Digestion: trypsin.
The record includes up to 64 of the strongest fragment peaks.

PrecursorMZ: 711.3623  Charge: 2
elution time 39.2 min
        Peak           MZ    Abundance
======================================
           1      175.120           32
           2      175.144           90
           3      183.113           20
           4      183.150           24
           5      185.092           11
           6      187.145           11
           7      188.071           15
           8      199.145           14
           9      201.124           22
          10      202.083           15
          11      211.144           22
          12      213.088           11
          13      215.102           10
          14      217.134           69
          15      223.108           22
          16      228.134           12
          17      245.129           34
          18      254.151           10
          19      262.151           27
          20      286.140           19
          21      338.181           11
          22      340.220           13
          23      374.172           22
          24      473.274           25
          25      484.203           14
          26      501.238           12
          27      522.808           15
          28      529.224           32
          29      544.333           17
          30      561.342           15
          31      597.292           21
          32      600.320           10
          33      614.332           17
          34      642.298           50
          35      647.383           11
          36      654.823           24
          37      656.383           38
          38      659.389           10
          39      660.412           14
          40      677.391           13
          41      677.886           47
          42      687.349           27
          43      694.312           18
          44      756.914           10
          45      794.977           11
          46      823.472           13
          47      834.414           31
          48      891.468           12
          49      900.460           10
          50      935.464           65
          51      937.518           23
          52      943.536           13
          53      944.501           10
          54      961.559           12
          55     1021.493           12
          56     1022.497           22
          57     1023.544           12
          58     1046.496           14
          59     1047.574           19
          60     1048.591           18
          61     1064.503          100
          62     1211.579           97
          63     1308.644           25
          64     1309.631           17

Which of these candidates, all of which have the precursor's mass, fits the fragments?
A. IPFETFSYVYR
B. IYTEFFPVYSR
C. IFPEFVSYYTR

It is A, IPFETFSYVYR. Looking at matched b and y ions, we get 11 for A, 4 for B and 5 for C.

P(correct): 90%
Interpreted peaks:
175.120: y1
338.181: y2
600.320: y4
687.349: y5
834.414: y6
935.464: y7
1064.503: y8
1211.579: y9
1308.644: y10
654.823: y10²⁺
211.144: b2
1046.496: y8-H2O
597.292: y9-H2O²⁺
183.150: a2
374.172: internal-PFE